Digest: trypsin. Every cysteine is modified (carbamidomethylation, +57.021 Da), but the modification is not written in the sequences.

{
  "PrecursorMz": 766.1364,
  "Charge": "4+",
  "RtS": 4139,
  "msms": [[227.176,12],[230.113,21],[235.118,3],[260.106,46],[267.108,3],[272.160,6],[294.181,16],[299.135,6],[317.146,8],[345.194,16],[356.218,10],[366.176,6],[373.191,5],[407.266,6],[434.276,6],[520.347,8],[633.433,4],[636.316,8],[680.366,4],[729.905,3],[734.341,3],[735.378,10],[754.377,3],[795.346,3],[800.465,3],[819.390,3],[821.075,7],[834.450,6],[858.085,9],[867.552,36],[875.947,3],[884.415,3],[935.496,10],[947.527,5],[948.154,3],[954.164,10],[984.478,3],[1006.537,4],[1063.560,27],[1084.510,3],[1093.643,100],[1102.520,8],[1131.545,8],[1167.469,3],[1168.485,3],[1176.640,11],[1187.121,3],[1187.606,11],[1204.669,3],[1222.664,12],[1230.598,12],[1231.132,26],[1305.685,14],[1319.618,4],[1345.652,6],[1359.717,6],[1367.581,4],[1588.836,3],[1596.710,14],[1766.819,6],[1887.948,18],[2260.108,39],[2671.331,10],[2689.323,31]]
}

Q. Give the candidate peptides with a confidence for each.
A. AMGITQSLGWEHYEVHEPEPHILLFK (0.99)

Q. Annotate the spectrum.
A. 1093.643 -> y9; 260.106 -> b3; 2260.108 -> y18; 867.552 -> y7; 2689.323 -> y22; 230.113 -> internal-TQ; 1887.948 -> y15; 294.181 -> y2; 345.194 -> a4; 1222.664 -> y10; 1230.598 -> y20²⁺; 2671.331 -> y22-H2O; 935.496 -> y15-H2O²⁺; 520.347 -> y4; 317.146 -> internal-TQS; 407.266 -> y3; 299.135 -> internal-TQS-H2O; 1359.717 -> y11; 272.160 -> internal-GIT; 366.176 -> internal-EVH; 434.276 -> y7²⁺; 373.191 -> b4; 1319.618 -> b23-NH3²⁺; 680.366 -> y11²⁺; 633.433 -> y5; 267.108 -> internal-EH; 729.905 -> y12²⁺; 235.118 -> internal-PH; 1187.121 -> y19²⁺; 875.947 -> y14²⁺; 1204.669 -> y10-H2O
Another precursor seems to contribute: LIELGATVVSLSDSK [z=2] - 227.176 -> b2; 356.218 -> b3; 636.316 -> y6; 834.450 -> y8; 1006.537 -> y10; 1063.560 -> y11; 1176.640 -> y12; 1305.685 -> y13